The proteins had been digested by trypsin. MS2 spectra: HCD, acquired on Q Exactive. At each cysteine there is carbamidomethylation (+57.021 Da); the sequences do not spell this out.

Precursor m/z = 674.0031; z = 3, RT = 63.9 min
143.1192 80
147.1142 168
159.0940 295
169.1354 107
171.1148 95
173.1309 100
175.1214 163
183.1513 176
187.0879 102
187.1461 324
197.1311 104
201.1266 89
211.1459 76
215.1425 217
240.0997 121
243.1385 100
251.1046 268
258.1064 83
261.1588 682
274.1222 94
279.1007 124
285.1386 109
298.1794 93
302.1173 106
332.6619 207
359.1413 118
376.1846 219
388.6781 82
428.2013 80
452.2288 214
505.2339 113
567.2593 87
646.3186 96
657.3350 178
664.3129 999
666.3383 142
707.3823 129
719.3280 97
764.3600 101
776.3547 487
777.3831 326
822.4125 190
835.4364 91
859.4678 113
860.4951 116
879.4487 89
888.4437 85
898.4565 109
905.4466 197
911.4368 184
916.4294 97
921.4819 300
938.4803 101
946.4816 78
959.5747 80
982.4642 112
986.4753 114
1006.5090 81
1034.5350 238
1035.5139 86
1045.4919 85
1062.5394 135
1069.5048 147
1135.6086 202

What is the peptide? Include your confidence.
CPAVAGYGPIEQLPDYNR
Match confidence: high, 99%

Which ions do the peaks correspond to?
y(1) 175.1214
y(5)²⁺ 332.6619
b(4) 428.2013
y(3) 452.2288
y(4) 567.2593
y(5) 664.3129
b(7) 719.3280
b(8) 776.3547
y(6) 777.3831
y(7)-NH3 888.4437
y(7) 905.4466
y(17)-H2O²⁺ 921.4819
b(10) 986.4753